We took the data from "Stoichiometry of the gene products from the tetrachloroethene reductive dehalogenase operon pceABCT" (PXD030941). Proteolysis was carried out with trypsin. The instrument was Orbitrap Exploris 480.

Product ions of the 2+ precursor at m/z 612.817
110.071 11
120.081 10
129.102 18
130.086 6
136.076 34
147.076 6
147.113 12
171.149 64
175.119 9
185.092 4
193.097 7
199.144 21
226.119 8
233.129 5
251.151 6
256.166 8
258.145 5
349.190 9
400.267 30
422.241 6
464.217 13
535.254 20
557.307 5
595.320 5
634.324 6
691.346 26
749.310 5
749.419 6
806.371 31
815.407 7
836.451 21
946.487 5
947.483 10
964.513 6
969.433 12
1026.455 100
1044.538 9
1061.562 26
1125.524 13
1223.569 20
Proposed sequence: YPQSVEVFQK (99%)
Modified residues: none; Formula: C57H85N13O17; Backbone bonds with an ion: 6 of 9; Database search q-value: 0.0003; Order not shown by the fragments: V5-V7, F8-Q9
What each peak is: 120.081 imm. F, 129.102 y1-H2O+, 130.086 y1-NH3+, 136.076 imm. Y, 147.113 y1+, 233.129 a2+, 258.145 y2-NH3+, 422.241 y3+, 749.419 y6+, 836.451 y7+, 947.483 y8-NH3+, 964.513 y8+, 1044.538 y9-NH3+, 1061.562 y9+